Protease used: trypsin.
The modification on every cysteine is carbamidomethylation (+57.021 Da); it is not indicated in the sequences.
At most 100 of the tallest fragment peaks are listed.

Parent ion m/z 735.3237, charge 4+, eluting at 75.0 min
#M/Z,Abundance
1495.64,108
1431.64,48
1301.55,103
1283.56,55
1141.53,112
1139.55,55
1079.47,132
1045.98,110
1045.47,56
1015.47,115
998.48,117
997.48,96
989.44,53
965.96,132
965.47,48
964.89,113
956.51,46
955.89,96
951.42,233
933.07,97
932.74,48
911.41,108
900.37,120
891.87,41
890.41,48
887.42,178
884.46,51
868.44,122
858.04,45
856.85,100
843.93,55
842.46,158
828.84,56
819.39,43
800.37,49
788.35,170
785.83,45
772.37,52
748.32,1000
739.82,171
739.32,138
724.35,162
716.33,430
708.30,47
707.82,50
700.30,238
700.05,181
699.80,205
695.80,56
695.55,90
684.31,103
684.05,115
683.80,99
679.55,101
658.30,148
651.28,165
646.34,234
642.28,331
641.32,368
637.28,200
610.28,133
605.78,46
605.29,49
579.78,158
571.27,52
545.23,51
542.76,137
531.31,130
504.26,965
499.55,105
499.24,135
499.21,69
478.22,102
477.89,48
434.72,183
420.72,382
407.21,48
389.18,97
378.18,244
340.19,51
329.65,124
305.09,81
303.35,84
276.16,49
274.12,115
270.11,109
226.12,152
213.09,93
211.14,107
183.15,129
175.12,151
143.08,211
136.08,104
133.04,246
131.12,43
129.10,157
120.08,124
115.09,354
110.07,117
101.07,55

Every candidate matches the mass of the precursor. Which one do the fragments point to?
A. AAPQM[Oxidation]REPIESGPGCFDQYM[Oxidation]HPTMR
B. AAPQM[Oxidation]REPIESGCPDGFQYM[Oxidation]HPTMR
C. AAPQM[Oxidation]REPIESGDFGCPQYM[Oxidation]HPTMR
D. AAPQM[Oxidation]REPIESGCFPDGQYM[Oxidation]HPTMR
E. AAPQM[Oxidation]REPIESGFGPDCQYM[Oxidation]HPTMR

The answer is B, AAPQM[Oxidation]REPIESGCPDGFQYM[Oxidation]HPTMR. How many b and y ions match? 14 for A, 20 for B, 14 for C, 17 for D and 14 for E.

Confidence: confident
Annotation: 101.07 imm Q, 110.07 imm H, 115.09 a2, 120.08 imm F, 133.04 imm C(cam), 136.08 imm Y, 143.08 b2, 175.12 y1, 183.15 internal PI-CO, 211.14 internal PI, 213.09 internal PD, 226.12 internal PQ, 270.11 internal PDG, 305.09 internal SGC, 340.19 internal EPI, 407.21 y3, 499.21 y12^3, 499.55 y12^3 13C, 504.26 y4, 545.23 internal PDGFQ, 610.28 y10-CH4SO^2, 641.32 y5, 642.28 y10^2, 658.30 internal PQM[Oxidation]RE, 699.80 y11^2, 700.30 y11^2 13C, 708.30 internal PDGFQY, 716.33 y12-CH4SO^2, 724.35 y6-CH4SO, 739.32 y12-H2O^2, 739.82 y12-NH3^2, 748.32 y12^2, 772.37 a7, 788.35 y6, 800.37 b7, 856.85 y14^2, 887.42 y7-CH4SO, 900.37 y15^2, 932.74 y23^3, 933.07 y23^3 13C, 951.42 y7, 955.89 y16-H2O^2, 964.89 y16^2, 1015.47 y8-CH4SO, 1079.47 y8, 1139.55 b10, 1283.56 y10, 1431.64 y12-CH4SO, 1495.64 y12